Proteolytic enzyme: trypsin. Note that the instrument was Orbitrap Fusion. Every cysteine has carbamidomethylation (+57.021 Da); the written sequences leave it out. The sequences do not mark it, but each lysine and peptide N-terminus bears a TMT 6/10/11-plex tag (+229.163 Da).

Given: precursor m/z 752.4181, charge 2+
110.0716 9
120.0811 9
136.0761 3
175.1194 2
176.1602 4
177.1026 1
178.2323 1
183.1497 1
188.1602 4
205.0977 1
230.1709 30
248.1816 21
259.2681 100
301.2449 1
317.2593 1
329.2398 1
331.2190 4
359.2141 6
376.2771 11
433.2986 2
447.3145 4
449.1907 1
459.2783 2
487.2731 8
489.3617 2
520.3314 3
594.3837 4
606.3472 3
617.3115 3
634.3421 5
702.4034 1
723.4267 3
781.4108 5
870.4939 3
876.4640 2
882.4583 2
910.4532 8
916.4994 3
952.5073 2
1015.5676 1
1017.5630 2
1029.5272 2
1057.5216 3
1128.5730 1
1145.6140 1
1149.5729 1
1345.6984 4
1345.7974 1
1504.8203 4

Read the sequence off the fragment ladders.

Precursor m/z = 752.4181, charge = 2+, neutral mass = 1502.822 Da.

y ladder (C-terminus first), start = water + proton (19.018):
y1 376.2771: +357.2593 = K(+229.16)
y2 447.3145: +71.0374 = A
y3 594.3837: +147.0692 = F
y4 723.4267: +129.0430 = E
y5 870.4939: +147.0672 = F
y6 1017.5630: +147.0691 = F
y7 1145.6140: +128.0510 = Q
The gap from the last y ion to the whole peptide (MH+) is 358.21, which corresponds to E with the terminal +229.16

b series from the N-terminal end, starting value H+ (1.007):
b1 359.2141: +358.2068 = E with the terminal +229.16
b2 487.2731: +128.0590 = Q
b3 634.3421: +147.0690 = F
b4 781.4108: +147.0687 = F
b5 910.4532: +129.0424 = E
b6 1057.5216: +147.0684 = F
The whole peptide (MH+ - H2O) lies 428.30 above the last b ion, matching a gap, perhaps A + K(+229.16)

The match is EQFFEFAK (calculated mass 1502.818 Da).

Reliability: 0.99
Ion assignments:
376.28	y1 +K
447.31	y2 +A
594.38	y3 +F
723.43	y4 +E
870.49	y5 +F
1017.56	y6 +F
1145.61	y7 +Q
359.21	b1 +E
487.27	b2 +Q
634.34	b3 +F
781.41	b4 +F
910.45	b5 +E
1057.52	b6 +F
617.31	b3-NH3
331.22	a1
459.28	a2
606.35	a3
882.46	a5
1029.53	a6
120.08	F immonium
230.17	whole tag